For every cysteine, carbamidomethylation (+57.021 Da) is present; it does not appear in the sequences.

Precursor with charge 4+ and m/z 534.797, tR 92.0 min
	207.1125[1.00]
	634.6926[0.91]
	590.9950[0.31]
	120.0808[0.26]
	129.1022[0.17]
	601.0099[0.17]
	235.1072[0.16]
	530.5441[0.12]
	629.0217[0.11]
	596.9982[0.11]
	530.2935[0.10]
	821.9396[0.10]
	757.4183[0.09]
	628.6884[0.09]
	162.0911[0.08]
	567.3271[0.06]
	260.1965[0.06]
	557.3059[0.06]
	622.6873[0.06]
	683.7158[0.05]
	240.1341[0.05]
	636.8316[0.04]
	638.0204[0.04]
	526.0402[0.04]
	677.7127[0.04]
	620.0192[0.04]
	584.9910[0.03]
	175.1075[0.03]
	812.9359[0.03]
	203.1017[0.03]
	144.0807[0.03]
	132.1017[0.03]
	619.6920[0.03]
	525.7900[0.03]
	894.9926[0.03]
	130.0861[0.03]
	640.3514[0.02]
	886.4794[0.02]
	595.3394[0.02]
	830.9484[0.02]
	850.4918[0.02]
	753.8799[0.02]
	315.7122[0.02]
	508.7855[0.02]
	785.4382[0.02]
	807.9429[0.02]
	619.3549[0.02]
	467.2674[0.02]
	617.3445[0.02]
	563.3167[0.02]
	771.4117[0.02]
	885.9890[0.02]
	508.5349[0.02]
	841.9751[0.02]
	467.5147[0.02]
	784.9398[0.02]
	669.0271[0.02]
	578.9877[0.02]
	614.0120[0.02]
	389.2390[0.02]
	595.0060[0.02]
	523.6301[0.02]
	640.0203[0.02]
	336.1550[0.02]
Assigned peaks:
m/z 132.1017: y1
m/z 260.1965: y2
m/z 389.2390: y3
m/z 315.7122: y5(2+)
m/z 850.4918: y14(2+)
m/z 567.3271: y14(3+)
m/z 601.0099: y15(3+)
m/z 634.6926: y16(3+)
m/z 683.7158: y17(3+)
m/z 235.1072: b2
m/z 336.1550: b3
m/z 753.8799: b13(2+)
m/z 669.0271: b17(3+)
m/z 841.9751: y14-17(2+)
m/z 207.1125: a2
m/z 530.2935: precursor-18(4+)
m/z 530.5441: precursor-17(4+)
m/z 175.1075: internal TT-28
m/z 203.1017: internal TT
m/z 120.0808: immonium F
ID: SFTTTAEREIVRDIKEKL - fairly high, 90%
Modifications: none

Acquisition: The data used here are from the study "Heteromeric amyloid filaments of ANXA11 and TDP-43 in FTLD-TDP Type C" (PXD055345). Derived from Homo sapiens. Recorded for this sample: material: prefrontal cortex, sarkosyl-insoluble filament extract; clinical group: FTLD-TDP type C; extract: sarkosyl-insoluble, chymotrypsin digest; fraction: 1. The proteins underwent chymotrypsin digestion. Instrument and fragmentation method: Q Exactive Plus, HCD.